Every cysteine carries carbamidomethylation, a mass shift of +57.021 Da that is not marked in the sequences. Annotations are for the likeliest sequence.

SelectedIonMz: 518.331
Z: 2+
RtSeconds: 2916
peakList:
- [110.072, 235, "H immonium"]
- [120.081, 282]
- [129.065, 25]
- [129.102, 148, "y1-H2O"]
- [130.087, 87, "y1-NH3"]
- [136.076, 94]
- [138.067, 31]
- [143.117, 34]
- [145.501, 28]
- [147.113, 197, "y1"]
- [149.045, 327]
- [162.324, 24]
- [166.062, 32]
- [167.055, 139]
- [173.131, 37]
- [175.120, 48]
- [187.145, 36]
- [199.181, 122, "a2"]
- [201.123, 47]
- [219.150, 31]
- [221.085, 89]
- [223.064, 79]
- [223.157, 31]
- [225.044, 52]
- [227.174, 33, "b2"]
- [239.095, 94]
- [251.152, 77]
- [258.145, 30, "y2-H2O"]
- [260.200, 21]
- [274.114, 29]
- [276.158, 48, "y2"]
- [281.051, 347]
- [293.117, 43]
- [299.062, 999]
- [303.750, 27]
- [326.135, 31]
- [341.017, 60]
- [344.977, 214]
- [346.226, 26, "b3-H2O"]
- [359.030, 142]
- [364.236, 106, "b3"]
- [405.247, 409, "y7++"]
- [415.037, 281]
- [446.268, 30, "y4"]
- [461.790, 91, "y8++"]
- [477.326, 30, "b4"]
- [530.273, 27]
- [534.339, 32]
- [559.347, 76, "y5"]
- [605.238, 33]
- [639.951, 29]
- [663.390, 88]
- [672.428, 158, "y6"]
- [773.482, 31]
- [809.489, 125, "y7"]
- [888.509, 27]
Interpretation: LLHLLGLEK - very strong, 99%
Modified residues: none
Molecular formula: C49H86N12O12
Calculated mass: 1034.6488 Da
Intensity explained: 32%
Cleavages seen: 7 of 8
Source protein: Ultra-long-chain fatty acid omega-hydroxylase (CYP4F22, Q6NT55)
Taxon: Homo sapiens
Precursor neutral mass: 1034.647 Da
Stretches of unproven order: G6-L7

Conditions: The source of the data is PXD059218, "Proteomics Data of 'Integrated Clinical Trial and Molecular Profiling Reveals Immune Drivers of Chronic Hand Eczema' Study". Sample species: Homo sapiens. This study profiled chronic hand eczema patients and ran a placebo-controlled trial of dupilumab over 16 weeks. Shotgun proteomics was done on lesional skin biopsies at baseline and week 16, and on serum from patients and healthy donors. The sample: material: skin. Cleavage enzyme: trypsin. Mass spectrometer: Orbitrap Exploris 480. Fragmentation method: HCD.